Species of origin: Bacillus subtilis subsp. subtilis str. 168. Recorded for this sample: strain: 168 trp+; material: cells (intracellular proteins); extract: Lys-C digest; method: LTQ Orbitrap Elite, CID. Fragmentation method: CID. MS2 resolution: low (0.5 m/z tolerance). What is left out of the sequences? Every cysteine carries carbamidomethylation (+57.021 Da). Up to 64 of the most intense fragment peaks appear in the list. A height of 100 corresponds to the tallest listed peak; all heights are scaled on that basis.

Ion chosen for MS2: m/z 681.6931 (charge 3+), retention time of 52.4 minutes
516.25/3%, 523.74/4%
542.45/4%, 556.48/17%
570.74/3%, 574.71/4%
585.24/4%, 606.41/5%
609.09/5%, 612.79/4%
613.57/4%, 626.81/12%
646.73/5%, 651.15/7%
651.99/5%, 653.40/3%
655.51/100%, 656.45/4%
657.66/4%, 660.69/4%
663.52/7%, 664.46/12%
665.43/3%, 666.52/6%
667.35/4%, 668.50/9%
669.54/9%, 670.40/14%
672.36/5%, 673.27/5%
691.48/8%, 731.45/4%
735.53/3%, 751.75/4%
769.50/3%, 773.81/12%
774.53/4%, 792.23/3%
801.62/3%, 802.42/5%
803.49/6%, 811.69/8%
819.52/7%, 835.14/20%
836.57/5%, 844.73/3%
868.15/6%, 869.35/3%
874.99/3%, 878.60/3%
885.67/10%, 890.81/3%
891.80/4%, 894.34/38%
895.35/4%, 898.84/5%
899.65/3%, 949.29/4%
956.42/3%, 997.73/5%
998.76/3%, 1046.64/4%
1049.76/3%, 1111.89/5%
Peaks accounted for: 542.45 is b5 | 556.48 is b10^2+ | 664.46 is y12-H2O^2+ | 670.40 is a6 | 691.48 is y6 | 819.52 is y7 | 894.34 is y16^2+ | 997.73 is b9 | 998.76 is b9 isotope | 1046.64 is y9
Ranked matches:
1. [Delta:H(2)C(2)]-MVDGIRSLVNLQNNSQTK (confidence 0.80)
2. something else (confidence 0.20)
Measured neutral mass: 2042.057 Da